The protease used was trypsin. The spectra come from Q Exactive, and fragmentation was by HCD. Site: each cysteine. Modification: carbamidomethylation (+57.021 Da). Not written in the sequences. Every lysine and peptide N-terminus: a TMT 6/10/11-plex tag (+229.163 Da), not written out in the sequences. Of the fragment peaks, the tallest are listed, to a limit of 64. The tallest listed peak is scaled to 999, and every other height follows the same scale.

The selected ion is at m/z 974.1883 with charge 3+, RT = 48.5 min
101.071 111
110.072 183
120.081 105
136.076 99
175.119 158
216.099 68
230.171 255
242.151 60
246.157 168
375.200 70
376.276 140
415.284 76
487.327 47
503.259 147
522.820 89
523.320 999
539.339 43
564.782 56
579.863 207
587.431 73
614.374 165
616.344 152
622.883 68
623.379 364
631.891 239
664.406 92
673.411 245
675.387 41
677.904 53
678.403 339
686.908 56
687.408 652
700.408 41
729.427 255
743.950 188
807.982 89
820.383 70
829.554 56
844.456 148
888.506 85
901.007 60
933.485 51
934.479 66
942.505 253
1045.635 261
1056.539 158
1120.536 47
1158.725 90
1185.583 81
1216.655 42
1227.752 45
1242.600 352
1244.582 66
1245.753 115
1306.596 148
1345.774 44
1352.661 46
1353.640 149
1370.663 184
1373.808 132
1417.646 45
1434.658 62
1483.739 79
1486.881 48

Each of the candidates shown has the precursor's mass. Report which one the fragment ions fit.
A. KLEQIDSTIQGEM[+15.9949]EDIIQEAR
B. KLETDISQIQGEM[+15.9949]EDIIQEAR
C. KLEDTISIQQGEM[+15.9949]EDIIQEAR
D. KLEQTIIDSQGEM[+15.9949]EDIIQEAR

KLETDISQIQGEM[+15.9949]EDIIQEAR, labeled B. For the b and y ions, the match counts are 19 for A, 25 for B, 23 for C and 17 for D.

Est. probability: 99%
Labelled peaks:
mz,ion
101.071,imm Q
175.119,y1
216.099,internal SQ
230.171,intact tag
242.151,internal QI
246.157,y2
375.200,y3
415.284,b3^2
503.259,y4
523.320,b5^2
579.863,b6^2
587.431,b1
614.374,b7-18^2
616.344,y5
623.379,b7^2
678.403,b8-18^2
687.408,b8^2
729.427,y6
743.950,b9^2
807.982,b10^2
829.554,b3
844.456,y7
901.007,b12^2
1045.635,b5
1056.539,y9-64
1120.536,y9
1158.725,b6
1185.583,y10-64
1242.600,y11-64
1245.753,b7
1306.596,y11
1370.663,y12-64
1373.808,b8
1434.658,y12
1483.739,y13-64
1486.881,b9